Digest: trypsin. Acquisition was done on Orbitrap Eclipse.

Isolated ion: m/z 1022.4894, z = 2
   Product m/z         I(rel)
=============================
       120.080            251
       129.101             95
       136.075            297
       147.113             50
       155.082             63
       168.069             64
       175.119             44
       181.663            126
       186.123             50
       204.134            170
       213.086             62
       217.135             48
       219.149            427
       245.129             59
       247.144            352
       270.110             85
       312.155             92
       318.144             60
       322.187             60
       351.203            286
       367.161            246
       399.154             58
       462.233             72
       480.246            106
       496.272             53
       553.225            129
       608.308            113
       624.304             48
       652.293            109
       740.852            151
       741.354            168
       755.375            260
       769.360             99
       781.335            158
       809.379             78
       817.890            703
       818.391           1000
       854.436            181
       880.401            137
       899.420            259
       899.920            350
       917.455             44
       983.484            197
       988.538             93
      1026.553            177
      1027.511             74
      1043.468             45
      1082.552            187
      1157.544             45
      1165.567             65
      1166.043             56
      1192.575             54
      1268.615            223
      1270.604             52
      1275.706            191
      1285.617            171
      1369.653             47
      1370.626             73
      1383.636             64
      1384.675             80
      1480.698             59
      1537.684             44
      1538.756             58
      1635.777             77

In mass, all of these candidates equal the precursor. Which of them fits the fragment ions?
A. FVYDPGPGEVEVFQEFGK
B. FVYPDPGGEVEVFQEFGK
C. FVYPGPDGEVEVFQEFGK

C

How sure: very high, 99%
Peak assignments: 120.08 immonium F | 129.10 y1-H2O | 136.08 immonium Y | 147.11 y1 | 155.08 int PG | 186.12 y2-H2O | 204.13 y2 | 213.09 int PD | 219.15 a2 | 247.14 b2 | 270.11 int GPD | 318.14 int YPG | 351.20 y3 | 367.16 int PGPD | 399.15 int PDGE | 462.23 y4-H2O | 480.25 y4 | 553.23 int PGPDGE | 608.31 y5 | 740.85 y13²⁺ | 741.35 y13²⁺ isotope | 755.38 y6 | 769.36 y14²⁺ | 809.38 y15-NH3²⁺ | 817.89 y15²⁺ | 818.39 y15²⁺ isotope | 854.44 y7 | 899.42 y16²⁺ | 899.92 y16²⁺ isotope | 983.48 y8 | 1082.55 y9 | 1268.62 y11 | 1383.64 y12 | 1480.70 y13